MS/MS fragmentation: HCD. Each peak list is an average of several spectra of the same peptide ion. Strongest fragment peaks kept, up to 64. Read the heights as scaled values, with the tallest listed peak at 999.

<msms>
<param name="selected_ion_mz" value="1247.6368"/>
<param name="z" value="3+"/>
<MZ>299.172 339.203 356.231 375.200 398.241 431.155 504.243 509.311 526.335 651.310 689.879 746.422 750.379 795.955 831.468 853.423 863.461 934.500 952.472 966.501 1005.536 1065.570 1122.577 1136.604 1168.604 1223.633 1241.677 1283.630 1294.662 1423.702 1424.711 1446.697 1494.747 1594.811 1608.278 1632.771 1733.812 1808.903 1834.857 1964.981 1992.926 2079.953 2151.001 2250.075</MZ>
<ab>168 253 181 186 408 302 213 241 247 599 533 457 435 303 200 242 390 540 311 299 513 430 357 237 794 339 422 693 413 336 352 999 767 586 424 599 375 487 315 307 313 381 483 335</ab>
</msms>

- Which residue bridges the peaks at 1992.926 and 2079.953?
  The gap amounts to 87.027; the matching residue is serine (S) at residue mass 87.032.

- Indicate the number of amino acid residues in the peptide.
  Residues: 34.

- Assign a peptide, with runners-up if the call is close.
  VALNKPDVAGLYHLVASGTTTWYDYAALVFEEAR
Reliability: firm, 99%

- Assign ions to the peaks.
  299.172 is internal-ALN, 356.231 is internal-LNK, 375.200 is y3, 398.241 is b4, 504.243 is y4, 509.311 is b5-NH3, 526.335 is b5, 651.310 is y5, 689.879 is b13++, 746.422 is b14++, 750.379 is y6, 795.955 is b15++, 831.468 is b16++, 863.461 is y7, 934.500 is y8, 1005.536 is y9, 1168.604 is y10, 1241.677 is b12, 1283.630 is y11, 1446.697 is y12, 1608.278 is y29++, 1632.771 is y13, 1733.812 is y14, 1834.857 is y15, 1992.926 is y17, 2079.953 is y18, 2151.001 is y19, 2250.075 is y20

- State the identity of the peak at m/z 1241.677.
  The ion b12 accounts for m/z 1241.677: the first 12 residues (VALNKPDVAGLY), charge 1+.

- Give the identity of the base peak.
  m/z: 1446.697 | Ion: y12 | Description: the last 12 residues (YDYAALVFEEAR), charge 1+